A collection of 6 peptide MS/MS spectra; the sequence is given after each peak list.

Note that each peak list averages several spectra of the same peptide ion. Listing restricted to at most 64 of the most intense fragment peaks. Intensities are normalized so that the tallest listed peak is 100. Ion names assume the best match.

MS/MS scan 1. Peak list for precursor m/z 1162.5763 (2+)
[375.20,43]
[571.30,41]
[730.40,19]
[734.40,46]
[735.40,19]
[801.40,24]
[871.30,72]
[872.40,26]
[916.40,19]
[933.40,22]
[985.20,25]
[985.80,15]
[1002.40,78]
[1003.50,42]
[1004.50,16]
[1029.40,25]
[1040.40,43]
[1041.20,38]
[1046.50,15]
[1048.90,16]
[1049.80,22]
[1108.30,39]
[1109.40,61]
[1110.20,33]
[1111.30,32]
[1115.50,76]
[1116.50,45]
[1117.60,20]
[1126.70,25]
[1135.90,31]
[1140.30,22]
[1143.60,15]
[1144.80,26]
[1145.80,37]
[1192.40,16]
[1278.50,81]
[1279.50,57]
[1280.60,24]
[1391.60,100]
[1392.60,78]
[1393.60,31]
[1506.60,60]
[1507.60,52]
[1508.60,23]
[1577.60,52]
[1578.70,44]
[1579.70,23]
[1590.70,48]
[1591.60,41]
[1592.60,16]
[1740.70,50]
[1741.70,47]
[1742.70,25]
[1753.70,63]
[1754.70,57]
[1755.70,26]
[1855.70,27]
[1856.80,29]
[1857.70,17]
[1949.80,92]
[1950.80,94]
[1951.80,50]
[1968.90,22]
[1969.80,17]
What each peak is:
375.20 → y3
571.30 → y5
734.40 → y6
871.30 → y7
1002.40 → y8
1115.50 → y9
1278.50 → y10
1391.60 → y11
1506.60 → y12
1577.60 → y13
1740.70 → y14
1855.70 → y15
1968.90 → y16
1048.90 → y17++
933.40 → b8
1046.50 → b9
1590.70 → b13
1753.70 → b14
1949.80 → b16
801.40 → b7-NH3
916.40 → b8-NH3
1029.40 → b9-NH3
1192.40 → b10-NH3
985.20 → y16++ or y8-NH3
735.40 → y6 13C
872.40 → y7 13C
1003.50 → y8 13C
1116.50 → y9 13C
1279.50 → y10 13C
1392.60 → y11 13C
1507.60 → y12 13C
1578.70 → y13 13C
1591.60 → b13 13C
1741.70 → y14 13C
1754.70 → b14 13C
1856.80 → y15 13C
1950.80 → b16 13C
1969.80 → y16 13C
Ranking: {"NLQLDYADLYIMHYPVPMK": "99%"}

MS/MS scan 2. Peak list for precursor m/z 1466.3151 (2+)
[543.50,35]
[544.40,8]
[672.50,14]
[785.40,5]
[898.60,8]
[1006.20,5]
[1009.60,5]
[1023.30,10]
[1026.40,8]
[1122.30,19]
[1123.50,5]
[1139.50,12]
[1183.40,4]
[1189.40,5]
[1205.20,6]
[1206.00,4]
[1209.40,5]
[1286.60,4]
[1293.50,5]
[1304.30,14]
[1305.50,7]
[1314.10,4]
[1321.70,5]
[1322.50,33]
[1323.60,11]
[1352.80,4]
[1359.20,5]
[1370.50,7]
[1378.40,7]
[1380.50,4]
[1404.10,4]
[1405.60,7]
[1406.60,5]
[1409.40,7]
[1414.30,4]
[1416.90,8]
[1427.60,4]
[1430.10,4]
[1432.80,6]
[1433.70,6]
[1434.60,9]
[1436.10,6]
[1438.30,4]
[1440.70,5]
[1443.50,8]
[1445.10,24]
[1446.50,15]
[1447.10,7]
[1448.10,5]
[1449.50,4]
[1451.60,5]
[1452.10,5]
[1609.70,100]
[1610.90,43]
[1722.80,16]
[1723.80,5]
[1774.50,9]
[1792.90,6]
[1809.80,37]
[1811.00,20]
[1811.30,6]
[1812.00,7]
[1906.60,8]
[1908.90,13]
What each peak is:
1026.40 → y9
1139.50 → y10
1609.70 → y14
1722.80 → y15
1809.80 → y16
1908.90 → y17
1023.30 → b9
1122.30 → b10
1209.40 → b11
1322.50 → b12
1006.20 → b9-NH3
1451.60 → b13-H2O
1123.50 → b10 13C
1323.60 → b12 13C
1723.80 → y15 13C
1811.00 → y16 13C
Ranking: {"LQYVDALGYVSLFPLLLQLLEPSSPR": "90%"}

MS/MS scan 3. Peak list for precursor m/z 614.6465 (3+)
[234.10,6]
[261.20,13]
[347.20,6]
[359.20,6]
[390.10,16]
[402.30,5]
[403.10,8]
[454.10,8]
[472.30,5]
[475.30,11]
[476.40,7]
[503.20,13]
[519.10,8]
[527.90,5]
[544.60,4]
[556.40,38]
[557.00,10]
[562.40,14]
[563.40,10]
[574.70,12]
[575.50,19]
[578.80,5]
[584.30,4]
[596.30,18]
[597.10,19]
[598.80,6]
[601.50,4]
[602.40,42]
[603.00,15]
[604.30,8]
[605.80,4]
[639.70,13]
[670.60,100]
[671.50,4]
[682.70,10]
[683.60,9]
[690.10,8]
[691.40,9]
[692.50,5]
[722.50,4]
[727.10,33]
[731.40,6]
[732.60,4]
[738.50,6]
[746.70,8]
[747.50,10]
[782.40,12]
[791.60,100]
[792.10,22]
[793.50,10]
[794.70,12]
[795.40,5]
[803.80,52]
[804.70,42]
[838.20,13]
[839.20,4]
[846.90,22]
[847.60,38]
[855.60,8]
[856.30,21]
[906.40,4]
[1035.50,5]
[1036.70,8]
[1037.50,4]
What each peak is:
359.20 → y3
472.30 → y4
722.50 → y6
793.50 → y7
527.90 → y10++
556.40 → y11++
670.60 → y13++
727.10 → y14++
791.60 → y15++
856.30 → y16++
261.20 → b2
390.10 → b3
503.20 → b4
602.40 → b5
731.40 → b6
584.30 → b5-H2O
475.30 → a4
Ranking: {"MEEIVEGCTGALHILAR": "99%"}

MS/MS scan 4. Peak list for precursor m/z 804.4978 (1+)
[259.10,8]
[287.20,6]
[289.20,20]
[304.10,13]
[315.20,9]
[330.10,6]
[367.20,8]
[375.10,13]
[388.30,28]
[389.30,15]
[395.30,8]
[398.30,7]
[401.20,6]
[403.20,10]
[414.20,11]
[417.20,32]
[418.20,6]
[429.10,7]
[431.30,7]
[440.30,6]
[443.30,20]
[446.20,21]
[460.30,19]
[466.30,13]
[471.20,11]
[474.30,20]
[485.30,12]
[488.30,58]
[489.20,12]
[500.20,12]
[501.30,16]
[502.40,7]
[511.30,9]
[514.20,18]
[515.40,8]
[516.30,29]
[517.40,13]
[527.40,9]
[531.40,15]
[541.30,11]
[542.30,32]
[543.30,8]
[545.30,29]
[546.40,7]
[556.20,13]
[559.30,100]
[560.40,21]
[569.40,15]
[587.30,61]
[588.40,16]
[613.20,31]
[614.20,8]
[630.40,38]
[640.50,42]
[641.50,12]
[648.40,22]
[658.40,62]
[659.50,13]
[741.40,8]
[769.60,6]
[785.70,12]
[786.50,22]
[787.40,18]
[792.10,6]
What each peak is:
289.20 → y3
388.30 → y4
501.30 → y5
648.40 → y6
304.10 → b3
417.20 → b4
516.30 → b5
587.30 → b6
658.40 → b7
569.40 → b6-H2O
640.50 → b7-H2O
488.30 → a5
559.30 → a6
630.40 → a7
786.50 → prec-H2O
418.20 → b4 13C
502.40 → y5 13C
517.40 → b5 13C
588.40 → b6 13C
641.50 → b7-H2O 13C
659.50 → b7 13C
Ranking: {"GVFIVAAK": "99%"}

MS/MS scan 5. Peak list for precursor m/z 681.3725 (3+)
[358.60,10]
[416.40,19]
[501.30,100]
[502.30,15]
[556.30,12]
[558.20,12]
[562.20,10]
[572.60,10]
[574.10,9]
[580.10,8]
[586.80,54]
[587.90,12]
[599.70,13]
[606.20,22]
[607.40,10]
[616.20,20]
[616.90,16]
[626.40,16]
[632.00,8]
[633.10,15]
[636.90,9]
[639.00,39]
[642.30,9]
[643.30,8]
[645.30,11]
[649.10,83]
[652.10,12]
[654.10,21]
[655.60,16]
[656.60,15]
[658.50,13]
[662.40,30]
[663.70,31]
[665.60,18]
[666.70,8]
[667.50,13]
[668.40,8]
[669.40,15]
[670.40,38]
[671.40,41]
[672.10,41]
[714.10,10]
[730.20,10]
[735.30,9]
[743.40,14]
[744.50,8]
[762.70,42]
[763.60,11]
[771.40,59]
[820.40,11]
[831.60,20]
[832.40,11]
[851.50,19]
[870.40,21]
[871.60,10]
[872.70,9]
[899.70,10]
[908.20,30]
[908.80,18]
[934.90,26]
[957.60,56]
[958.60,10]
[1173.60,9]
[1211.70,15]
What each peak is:
501.30 → y4
616.20 → y5
831.60 → y7
416.40 → y7++
586.80 → y10++
851.50 → y14++
908.20 → y15++
957.60 → y16++
639.00 → y16+++
556.30 → b5
1211.70 → b10
606.20 → b10++
714.10 → b12++
771.40 → b13++
934.90 → b16++
870.40 → b7 or b15++
502.30 → y4 13C
832.40 → y7 13C
Ranking: {"KVLSQWKPEDSKDPTKR": "99%"}

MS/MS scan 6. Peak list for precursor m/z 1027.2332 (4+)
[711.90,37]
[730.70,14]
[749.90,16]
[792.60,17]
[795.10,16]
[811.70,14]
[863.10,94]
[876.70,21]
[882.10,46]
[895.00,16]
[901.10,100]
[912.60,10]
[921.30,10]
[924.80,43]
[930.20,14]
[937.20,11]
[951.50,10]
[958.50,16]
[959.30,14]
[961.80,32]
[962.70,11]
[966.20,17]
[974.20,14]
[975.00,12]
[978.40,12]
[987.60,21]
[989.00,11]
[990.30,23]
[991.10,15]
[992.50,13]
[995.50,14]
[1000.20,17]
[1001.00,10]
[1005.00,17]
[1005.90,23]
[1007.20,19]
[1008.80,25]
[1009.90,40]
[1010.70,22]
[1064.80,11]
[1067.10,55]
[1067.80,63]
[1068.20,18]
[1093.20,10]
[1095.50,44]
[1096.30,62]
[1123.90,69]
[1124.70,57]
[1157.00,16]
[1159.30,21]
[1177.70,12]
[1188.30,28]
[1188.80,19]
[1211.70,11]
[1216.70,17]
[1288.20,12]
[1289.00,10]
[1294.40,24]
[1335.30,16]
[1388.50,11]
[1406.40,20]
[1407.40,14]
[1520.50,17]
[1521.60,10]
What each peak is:
795.10 → y15++
1067.10 → y21++
711.90 → y21+++
1095.50 → y22++
1123.90 → y23++
1188.30 → y25++
792.60 → y25+++
1216.70 → y26++
811.70 → y26+++
863.10 → y28+++
882.10 → y29+++
901.10 → y30+++
924.80 → y31+++
978.40 → b9
1406.40 → b13
1520.50 → b15
987.60 → b22++
1064.80 → b24++
1388.50 → b13-H2O
1407.40 → b13 13C
1521.60 → b15 13C
Ranking: {"LIDDYGGEDDELAGGPGGGAGGPGGGLYGELPEGTSITVDSKR": "90%"}

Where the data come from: The biological source of the sample is Rattus norvegicus. The technique used to fragment the peptides was CID. The fragment scans are low resolution (about ±0.5 m/z).